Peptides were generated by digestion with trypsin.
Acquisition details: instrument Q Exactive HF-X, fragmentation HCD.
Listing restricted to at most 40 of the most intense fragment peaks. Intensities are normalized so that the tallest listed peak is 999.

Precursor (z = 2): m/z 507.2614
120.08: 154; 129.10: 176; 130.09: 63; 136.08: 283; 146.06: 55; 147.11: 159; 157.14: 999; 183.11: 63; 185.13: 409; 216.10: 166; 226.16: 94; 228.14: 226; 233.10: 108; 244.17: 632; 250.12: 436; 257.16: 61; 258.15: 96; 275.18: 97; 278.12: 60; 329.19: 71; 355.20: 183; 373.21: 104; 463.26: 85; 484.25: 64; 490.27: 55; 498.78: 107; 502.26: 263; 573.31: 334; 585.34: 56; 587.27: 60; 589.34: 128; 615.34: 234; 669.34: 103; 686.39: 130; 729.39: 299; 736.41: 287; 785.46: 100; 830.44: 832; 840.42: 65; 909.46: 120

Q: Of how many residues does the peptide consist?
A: A total of 8 residues.

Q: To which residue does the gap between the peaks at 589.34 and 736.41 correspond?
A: Difference 147.07, in line with phenylalanine (F) (residue mass 147.07).

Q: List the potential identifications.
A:
1. NYFNTVQK, 99%

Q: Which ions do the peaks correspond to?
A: y1 at 147.11, y2 at 275.18, y5 at 589.34, y6 at 736.41, b2 at 278.12, y1-H2O at 129.10, y1-NH3 at 130.09, y2-H2O at 257.16, y2-NH3 at 258.15, a2 at 250.12, TVQ internal at 329.19, imm F at 120.08, imm Y at 136.08
Likely interfering peptide: GAVVLPNGTGK (2+, m/z 506.80): b3 at 228.14, y6 at 573.31, y7 at 686.39, y8 at 785.46